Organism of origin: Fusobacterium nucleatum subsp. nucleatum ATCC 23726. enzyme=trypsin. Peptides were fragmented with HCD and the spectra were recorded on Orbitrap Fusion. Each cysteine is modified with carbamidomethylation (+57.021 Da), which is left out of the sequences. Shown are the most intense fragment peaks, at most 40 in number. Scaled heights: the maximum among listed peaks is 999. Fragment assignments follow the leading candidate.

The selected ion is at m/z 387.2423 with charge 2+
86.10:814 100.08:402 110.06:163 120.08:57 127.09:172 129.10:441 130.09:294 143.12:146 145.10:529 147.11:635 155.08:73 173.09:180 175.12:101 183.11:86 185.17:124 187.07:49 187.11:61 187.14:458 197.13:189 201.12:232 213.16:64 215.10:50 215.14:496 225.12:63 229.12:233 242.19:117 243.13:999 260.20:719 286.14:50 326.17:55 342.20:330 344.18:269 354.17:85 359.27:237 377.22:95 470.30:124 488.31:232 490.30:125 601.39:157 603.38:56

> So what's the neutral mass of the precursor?
772.470 Da, calculated as (m/z − 1.00728) × 2.

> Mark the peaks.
[(147.11, "y1+ +K"), (260.20, "y2+ +L"), (359.27, "y3+ +V"), (488.31, "y4+ +E"), (601.39, "y5+ +L"), (173.09, "b2+ +AT"), (129.10, "y1-H2O+"), (130.09, "y1-NH3+"), (242.19, "y2-H2O+"), (470.30, "y4-H2O+"), (155.08, "b2-H2O+"), (145.10, "a2+"), (185.17, "internal VL-CO"), (187.14, "internal TL-CO"), (197.13, "internal TL-H2O"), (201.12, "internal EV-CO"), (213.16, "internal VL"), (215.14, "internal TL"), (225.12, "internal LE-H2O"), (229.12, "internal EV"), (243.13, "internal LE"), (326.17, "internal TLE-H2O"), (342.20, "internal LEV"), (344.18, "internal TLE"), (86.10, "L/I immonium")]

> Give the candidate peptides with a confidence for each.
ATLEVLK, high, 99%